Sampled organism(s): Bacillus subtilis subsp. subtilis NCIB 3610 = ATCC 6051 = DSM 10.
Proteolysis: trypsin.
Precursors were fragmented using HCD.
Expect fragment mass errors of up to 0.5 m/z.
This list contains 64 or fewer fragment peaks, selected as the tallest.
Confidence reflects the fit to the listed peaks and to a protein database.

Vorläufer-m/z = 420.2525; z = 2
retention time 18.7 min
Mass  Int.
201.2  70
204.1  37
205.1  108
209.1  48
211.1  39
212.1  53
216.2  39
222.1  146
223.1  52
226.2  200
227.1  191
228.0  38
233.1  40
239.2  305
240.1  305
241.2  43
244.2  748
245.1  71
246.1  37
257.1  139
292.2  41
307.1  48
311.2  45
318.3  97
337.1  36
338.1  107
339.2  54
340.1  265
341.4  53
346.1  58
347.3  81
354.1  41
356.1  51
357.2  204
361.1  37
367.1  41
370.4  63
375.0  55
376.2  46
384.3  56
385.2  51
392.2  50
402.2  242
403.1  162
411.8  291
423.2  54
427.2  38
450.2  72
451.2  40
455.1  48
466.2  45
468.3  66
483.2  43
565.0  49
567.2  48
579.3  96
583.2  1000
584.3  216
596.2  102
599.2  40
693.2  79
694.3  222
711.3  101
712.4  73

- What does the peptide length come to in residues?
  Residues: 7.

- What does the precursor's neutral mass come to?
  In daltons, 838.490, from (m/z − 1.00728) × 2.

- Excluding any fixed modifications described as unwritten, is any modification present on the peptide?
  No modification to report.

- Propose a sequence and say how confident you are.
  KQPELPK, 99%

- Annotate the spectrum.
  y(2) (244.2), y(3) (357.2), y(5) (583.2), y(6) (711.3), b(2) (257.1), b(3) (354.1), b(4) (483.2), b(5) (596.2), y(3)-NH3 (340.1), y(4)-H2O (468.3), y(6)-NH3 (694.3), b(2)-H2O (239.2), b(3)-NH3 (337.1), b(4)-NH3 (466.2), b(6) 2+ or y(6)-H2O 2+ (347.3), y(5) M+1 (584.3)

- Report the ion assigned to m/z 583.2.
  m/z 583.2 is due to y(5), that is, the last 5 residues (PELPK), charge 1+.

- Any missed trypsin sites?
  Yes; the enzyme missed 1, after K1.

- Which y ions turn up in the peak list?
  y2, y3, y5 and y6.